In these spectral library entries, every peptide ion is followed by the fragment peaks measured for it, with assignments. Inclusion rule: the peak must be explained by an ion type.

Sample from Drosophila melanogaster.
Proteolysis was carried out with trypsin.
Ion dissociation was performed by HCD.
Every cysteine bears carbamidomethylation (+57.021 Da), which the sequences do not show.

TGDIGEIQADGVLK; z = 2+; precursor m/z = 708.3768
- mz:129.103 | i:14 | label:y(1)-H2O+
- mz:147.113 | i:9 | label:y(1)+
- mz:159.077 | i:14 | label:b(2)+
- mz:171.114 | i:5 | label:internal IG
- mz:185.166 | i:8 | label:internal VL-CO
- mz:213.161 | i:11 | label:internal VL
- mz:260.198 | i:10 | label:y(2)+
- mz:274.104 | i:100 | label:b(3)+
- mz:300.157 | i:7 | label:internal IGE
- mz:359.194 | i:17 | label:a(4)+
- mz:387.188 | i:6 | label:b(4)+
- mz:416.288 | i:21 | label:y(4)+
- mz:426.201 | i:5 | label:b(5)-H2O+
- mz:444.210 | i:5 | label:b(5)+
- mz:531.316 | i:8 | label:y(5)+
- mz:555.243 | i:7 | label:b(6)-H2O+
- mz:573.254 | i:7 | label:b(6)+
- mz:602.354 | i:16 | label:y(6)+
- mz:713.392 | i:9 | label:y(7)-NH3+
- mz:730.413 | i:20 | label:y(7)+
- mz:843.498 | i:26 | label:y(8)+
- mz:972.540 | i:12 | label:y(9)+
- mz:1011.557 | i:4 | label:y(10)-H2O+
- mz:1029.562 | i:68 | label:y(10)+
- mz:1142.646 | i:7 | label:y(11)+
Conf.: 99%

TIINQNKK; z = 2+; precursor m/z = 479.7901
- mz:101.072 | i:7 | label:immonium Q
- mz:129.103 | i:10 | label:y(1)-H2O+
- mz:130.087 | i:4 | label:y(1)-NH3+
- mz:147.114 | i:5 | label:y(1)+
- mz:187.145 | i:100 | label:a(2)+
- mz:215.140 | i:23 | label:b(2)+
- mz:243.109 | i:3 | label:internal NQ
- mz:243.146 | i:3 | label:internal NK
- mz:275.209 | i:3 | label:y(2)+
- mz:372.722 | i:3 | label:y(6)++
- mz:389.252 | i:4 | label:y(3)+
- mz:470.238 | i:3 | label:internal INQN
- mz:500.286 | i:3 | label:y(4)-NH3+
- mz:517.312 | i:4 | label:y(4)+
- mz:614.328 | i:3 | label:y(5)-NH3+
- mz:631.355 | i:21 | label:y(5)+
- mz:727.413 | i:7 | label:y(6)-NH3+
- mz:744.439 | i:50 | label:y(6)+
Conf.: 99%

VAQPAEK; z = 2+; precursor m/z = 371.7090
- mz:101.072 | i:31 | label:immonium Q
- mz:129.103 | i:35 | label:y(1)-H2O+
- mz:130.087 | i:13 | label:y(1)-NH3+
- mz:141.103 | i:5 | label:internal PA-CO
- mz:143.119 | i:51 | label:a(2)+
- mz:147.113 | i:19 | label:y(1)+
- mz:169.098 | i:9 | label:internal PA
- mz:171.114 | i:31 | label:b(2)+
- mz:183.077 | i:5 | label:internal AE-H2O
- mz:200.104 | i:13 | label:internal AQ
- mz:201.088 | i:8 | label:internal AE
- mz:258.145 | i:14 | label:y(2)-H2O+
- mz:276.157 | i:12 | label:y(2)+
- mz:277.651 | i:5 | label:y(5)-H2O++
- mz:298.141 | i:22 | label:internal PAE
- mz:299.173 | i:7 | label:b(3)+
- mz:347.194 | i:13 | label:y(3)+
- mz:426.237 | i:4 | label:y(4)-H2O+
- mz:444.247 | i:100 | label:y(4)+
- mz:554.296 | i:25 | label:y(5)-H2O+
- mz:555.278 | i:36 | label:y(5)-NH3+
- mz:572.308 | i:11 | label:y(5)+
- mz:643.344 | i:51 | label:y(6)+
Conf.: 99%